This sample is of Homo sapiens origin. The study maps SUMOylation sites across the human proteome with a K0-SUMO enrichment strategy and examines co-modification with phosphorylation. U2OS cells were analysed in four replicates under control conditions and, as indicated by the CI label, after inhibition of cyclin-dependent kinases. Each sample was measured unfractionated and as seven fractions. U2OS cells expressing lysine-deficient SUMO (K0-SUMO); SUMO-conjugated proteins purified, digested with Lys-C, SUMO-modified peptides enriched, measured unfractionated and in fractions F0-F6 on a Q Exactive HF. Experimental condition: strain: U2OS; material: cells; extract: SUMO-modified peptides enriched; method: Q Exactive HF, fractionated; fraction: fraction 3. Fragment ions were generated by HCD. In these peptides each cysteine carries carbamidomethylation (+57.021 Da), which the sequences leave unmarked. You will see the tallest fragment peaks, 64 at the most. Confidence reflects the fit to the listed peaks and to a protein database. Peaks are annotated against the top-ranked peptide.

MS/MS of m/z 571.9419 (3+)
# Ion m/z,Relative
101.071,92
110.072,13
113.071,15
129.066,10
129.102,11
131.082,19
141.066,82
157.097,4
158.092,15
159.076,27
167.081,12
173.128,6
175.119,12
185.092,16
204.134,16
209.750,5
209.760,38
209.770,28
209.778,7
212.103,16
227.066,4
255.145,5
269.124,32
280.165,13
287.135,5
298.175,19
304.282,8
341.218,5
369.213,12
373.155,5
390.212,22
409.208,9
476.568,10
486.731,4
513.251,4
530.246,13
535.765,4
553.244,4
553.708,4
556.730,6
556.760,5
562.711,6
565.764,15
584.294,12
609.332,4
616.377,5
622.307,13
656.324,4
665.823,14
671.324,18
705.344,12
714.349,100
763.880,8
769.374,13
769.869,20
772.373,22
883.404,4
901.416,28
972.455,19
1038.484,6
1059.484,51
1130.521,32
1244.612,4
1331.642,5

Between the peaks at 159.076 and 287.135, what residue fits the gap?
The step is 128.059; glutamine (Q) has residue mass 128.059 and matches it.

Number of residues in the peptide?
Peptide length = 17 residues.

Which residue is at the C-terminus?
The residue is lysine (K).

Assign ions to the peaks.
imm(Q): 101.071
imm(H): 110.072
y1-H2O: 129.102
a2: 131.082
b2-H2O: 141.066
int(PS-CO): 157.097
b2: 159.076
int(PS-H2O): 167.081
int(PS): 185.092
y2: 204.134
b3-H2O: 269.124
int(PSL-H2O): 280.165
b3: 287.135
int(PSL): 298.175
int(PSLA): 369.213
y3: 390.212
y14+++: 476.568
y9++: 486.731
y10++: 530.246
y11-H2O++: 556.760
y11++: 565.764
y12++: 622.307
y13++: 665.823
y6: 671.324
y14-H2O++: 705.344
y14++: 714.349
y15-H2O++: 769.374
y15-NH3++: 769.869
y7: 772.373
y8-H2O: 883.404
y8: 901.416
y9: 972.455
y10: 1059.484

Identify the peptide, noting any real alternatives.
#1 GTQPSLASAETSGHWGK 99%